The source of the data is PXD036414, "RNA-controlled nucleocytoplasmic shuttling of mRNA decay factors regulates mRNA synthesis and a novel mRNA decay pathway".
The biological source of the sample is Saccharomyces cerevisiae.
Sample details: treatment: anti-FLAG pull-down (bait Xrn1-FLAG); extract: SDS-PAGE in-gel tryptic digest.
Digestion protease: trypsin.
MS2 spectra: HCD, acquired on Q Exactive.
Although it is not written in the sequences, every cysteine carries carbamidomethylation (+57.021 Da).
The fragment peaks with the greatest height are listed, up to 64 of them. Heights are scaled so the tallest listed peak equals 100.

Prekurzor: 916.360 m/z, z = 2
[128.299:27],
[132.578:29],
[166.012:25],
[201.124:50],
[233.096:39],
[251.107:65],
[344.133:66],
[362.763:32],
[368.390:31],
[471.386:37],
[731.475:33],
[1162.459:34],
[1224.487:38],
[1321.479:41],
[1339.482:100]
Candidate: EVDYKDDEDDDIEMT
Confidence: uncertain, 60%
Neutral mass: 1830.705 Da
Ion assignments: 1339.482 = b11, 251.107 = y2, 201.124 = a2, 1321.479 = b11-H2O, 233.096 = y2-H2O